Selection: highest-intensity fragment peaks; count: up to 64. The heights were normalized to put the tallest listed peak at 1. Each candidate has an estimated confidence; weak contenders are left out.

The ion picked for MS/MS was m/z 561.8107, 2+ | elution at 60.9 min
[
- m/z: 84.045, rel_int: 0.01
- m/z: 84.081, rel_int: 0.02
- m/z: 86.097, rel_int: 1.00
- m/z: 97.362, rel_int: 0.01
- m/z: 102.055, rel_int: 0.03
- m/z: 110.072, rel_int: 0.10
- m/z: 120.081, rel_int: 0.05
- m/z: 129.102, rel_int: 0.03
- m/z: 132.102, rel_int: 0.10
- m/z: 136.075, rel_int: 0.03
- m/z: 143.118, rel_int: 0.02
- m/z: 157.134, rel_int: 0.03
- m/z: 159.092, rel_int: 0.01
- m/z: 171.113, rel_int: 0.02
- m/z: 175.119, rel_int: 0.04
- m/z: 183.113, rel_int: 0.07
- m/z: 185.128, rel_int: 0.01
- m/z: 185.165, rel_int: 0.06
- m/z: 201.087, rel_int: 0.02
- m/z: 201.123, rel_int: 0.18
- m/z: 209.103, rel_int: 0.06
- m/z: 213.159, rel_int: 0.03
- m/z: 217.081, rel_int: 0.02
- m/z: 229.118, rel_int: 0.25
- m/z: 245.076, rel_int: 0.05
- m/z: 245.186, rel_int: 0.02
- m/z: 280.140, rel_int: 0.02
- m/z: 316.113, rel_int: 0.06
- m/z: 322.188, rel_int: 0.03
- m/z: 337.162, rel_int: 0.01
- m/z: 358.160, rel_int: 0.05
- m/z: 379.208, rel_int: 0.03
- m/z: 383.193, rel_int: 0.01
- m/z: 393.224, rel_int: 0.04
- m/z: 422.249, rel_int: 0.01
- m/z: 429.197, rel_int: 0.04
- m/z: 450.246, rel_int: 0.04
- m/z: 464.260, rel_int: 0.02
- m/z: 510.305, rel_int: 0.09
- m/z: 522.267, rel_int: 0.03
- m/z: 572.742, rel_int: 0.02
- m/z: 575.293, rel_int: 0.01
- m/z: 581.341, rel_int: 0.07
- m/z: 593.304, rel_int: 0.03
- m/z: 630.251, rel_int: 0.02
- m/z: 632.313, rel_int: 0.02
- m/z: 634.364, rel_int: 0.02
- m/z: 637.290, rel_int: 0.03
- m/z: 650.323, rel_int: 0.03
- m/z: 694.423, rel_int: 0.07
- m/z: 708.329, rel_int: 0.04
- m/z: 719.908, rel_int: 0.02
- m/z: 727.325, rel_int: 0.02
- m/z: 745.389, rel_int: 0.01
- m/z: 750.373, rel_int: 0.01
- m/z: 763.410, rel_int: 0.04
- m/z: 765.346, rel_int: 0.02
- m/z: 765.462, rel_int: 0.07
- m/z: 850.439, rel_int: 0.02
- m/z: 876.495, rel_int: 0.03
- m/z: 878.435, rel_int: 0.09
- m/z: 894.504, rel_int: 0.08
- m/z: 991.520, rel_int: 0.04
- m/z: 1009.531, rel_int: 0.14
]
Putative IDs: {"IDEALAHAGLI": "99%"}
Mass error: -1.1 ppm | Cleavages seen: 9 of 10 | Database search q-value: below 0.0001 | From protein: 4-hydroxy-tetrahydrodipicolinate synthase (dapA, A1AZX2) | Protein positions: 281-291 | Protein's organism: Paracoccus denitrificans | Precursor neutral mass: 1121.607 Da | Order not fixed by the main ion series: A8-G9
Annotated peaks:
mz,ion
132.102,y1
245.186,y2
510.305,y5
581.341,y6
694.423,y7
765.462,y8
894.504,y9
1009.531,y10
229.118,b2
358.160,b3
429.197,b4
750.373,b7
878.435,b9
991.520,b10
876.495,y9-H2O
201.123,a2
850.439,a9
143.118,int(GL-CO)
157.134,int(AL-CO)
171.113,int(GL)
185.128,int(AL)
201.087,int(EA)
209.103,int(AH)
217.081,int(DE-CO)
245.076,int(DE)
280.140,int(AHA)
316.113,int(DEA)
322.188,int(LAH)
337.162,int(AHAG)
379.208,int(HAGL)
393.224,int(ALAH)
84.045,Imm-E-H2O
86.097,Imm-L/I
102.055,Imm-E
110.072,Imm-H

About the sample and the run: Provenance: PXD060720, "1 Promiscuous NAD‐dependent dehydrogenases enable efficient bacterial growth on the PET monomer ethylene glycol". Derived from Paracoccus denitrificans SD1. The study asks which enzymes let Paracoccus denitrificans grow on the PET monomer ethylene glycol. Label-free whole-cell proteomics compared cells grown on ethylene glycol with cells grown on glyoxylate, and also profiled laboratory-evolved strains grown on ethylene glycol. Conditions of this sample: material: cells. Cleaved with trypsin. How were the spectra acquired? On Orbitrap Exploris 480, using HCD.